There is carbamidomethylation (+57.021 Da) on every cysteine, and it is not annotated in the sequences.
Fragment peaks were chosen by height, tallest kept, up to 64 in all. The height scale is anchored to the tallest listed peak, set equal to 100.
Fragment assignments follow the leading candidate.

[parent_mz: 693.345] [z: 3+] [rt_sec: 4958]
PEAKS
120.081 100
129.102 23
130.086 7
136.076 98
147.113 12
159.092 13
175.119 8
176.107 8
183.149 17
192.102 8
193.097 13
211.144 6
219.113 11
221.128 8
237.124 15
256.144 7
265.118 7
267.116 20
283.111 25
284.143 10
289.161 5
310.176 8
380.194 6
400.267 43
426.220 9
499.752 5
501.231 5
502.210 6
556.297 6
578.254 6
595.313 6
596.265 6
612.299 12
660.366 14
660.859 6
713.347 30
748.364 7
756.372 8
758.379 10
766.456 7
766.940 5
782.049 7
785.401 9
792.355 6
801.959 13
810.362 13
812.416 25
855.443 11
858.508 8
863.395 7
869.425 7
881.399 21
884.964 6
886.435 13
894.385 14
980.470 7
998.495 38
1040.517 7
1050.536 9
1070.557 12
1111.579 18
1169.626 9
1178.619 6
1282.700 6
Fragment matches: y1 = 147.113; y3 = 400.267; y6 = 758.379; y7 = 886.435; y9 = 1070.557; y10 = 1169.626; y11 = 1282.700; y15^3 = 595.313; y1-H2O = 129.102; y1-NH3 = 130.086; a2 = 267.116; internal PWM(ox)A = 502.210; imm Y = 136.076; imm W = 159.092
ID: MYPWM(ox)ALVAIQNEDPRK
Chance of being right: 75%
Runners-up: M(ox)YPWMALVAIQNEDPRK 20%
Source protein: C3/C5 convertase (LOC127363596, A0A8C4EH92)

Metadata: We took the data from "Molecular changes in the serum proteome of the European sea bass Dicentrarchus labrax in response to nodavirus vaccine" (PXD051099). Sample source (organism): Dicentrarchus labrax. Serum proteins run briefly into SDS-PAGE, excised as a single band, trypsin digested; peptides separated by reverse-phase nanoLC (Vanquish Neo) and analysed label-free on an Orbitrap Exploris 480. Recorded for this sample: material: blood serum. Digestion enzyme: trypsin. Analysis was carried out on Orbitrap Exploris 480.